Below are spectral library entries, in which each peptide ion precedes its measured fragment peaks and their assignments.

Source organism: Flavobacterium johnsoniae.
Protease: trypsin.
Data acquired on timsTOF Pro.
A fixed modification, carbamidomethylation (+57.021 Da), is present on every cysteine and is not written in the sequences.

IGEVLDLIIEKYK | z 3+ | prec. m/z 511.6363
220.772	12	?
258.146	6	int EK
269.132	9	?
287.137	7	?
300.151	20	b3
310.175	8	y2
342.202	24	int EVL
415.183	10	?
453.779	23	y7(2+)
455.280	17	?
468.296	8	?
514.251	21	?
515.247	14	?
529.276	8	?
550.304	9	?
567.315	37	y4
567.845	24	y9(2+)
581.346	8	?
582.324	7	?
601.311	9	?
602.371	9	?
609.325	7	b6-H2O
617.384	26	y10(2+)
627.333	29	b6
672.895	7	y11-H2O(2+)
680.399	44	y5
681.379	9	?
682.391	26	?
683.417	10	?
740.407	7	b7
740.431	9	?
777.405	8	?
793.483	63	y6
875.485	22	?
906.564	18	y7
908.573	12	?
1004.564	13	y8-NH3
1021.587	39	y8
1134.673	30	y9
1419.810	100	y12
How sure: 0.99

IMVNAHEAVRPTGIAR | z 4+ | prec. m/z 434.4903
321.141	8	?
338.146	6	int AHE
385.733	8	y7(2+)
402.895	8	y11(3+)
416.253	8	?
427.760	7	?
448.776	6	?
452.182	8	?
453.576	7	?
458.587	13	?
465.261	11	?
471.793	16	?
476.781	11	?
479.159	8	?
501.610	8	?
518.306	7	?
540.298	6	?
557.283	7	?
590.815	7	?
595.323	7	y11-NH3(2+)
596.347	8	y6-H2O
603.838	20	y11(2+)
609.331	15	?
614.358	42	y6
622.290	12	?
636.838	11	?
639.350	7	y12(2+)
701.855	7	?
702.363	8	?
745.911	6	y14(2+)
746.411	24	?
779.442	7	?
925.542	6	?
940.572	21	y9
1052.581	18	y10-NH3
1069.609	95	y10
1190.652	6	?
1207.663	20	?
1277.718	17	y12
1391.750	100	y13
How sure: 0.99

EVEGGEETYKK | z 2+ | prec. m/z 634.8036
229.116	18	b2
355.123	6	?
358.155	8	b3
374.135	8	?
394.217	6	?
415.186	11	b4
438.271	7	y3
503.183	9	?
520.747	22	y9(2+)
522.539	4	?
542.748	7	?
601.253	7	b6
625.799	42	prec-H2O(2+)
626.294	45	prec-NH3(2+)
637.133	4	?
797.409	8	y6
854.422	9	y7
911.445	60	y8
914.452	5	?
1022.473	19	y9-H2O
1040.493	64	y9
1268.589	57	?
1268.603	100	prec
How sure: 0.99